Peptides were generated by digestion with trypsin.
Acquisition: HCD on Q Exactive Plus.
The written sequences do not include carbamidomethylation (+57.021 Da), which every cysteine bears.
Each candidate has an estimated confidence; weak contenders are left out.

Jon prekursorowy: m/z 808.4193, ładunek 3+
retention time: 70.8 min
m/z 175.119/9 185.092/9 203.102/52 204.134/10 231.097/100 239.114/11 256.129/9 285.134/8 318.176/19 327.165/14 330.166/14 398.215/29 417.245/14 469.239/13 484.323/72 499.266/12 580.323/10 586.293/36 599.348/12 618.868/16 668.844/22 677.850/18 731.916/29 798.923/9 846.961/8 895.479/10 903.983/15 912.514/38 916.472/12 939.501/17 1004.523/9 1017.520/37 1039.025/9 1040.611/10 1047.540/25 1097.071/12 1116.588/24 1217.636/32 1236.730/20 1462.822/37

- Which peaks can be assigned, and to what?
  204.13: y(2)+ +GK | 318.18: y(3)+ +N | 417.25: y(4)+ +V | 912.51: y(9)+ | 1040.61: y(10)+ +K | 1236.73: y(12)+ +PV | 618.87: y(12)++ | 1462.82: y(14)+ +PE | 731.92: y(14)++ | 846.96: y(16)++ +TE | 903.98: y(17)++ +N | 939.50: y(18)++ +A | 1047.54: y(20)++ +SE | 1097.07: y(21)++ +V | 231.10: b(2)+ +TE | 330.17: b(3)+ +V | 895.48: y(9)-NH3+ | 1039.03: y(20)-NH3++ | 203.10: a(2)+

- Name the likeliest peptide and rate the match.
  TEVSEANTEPEPVKPEGLVVNGK (prob. 0.90)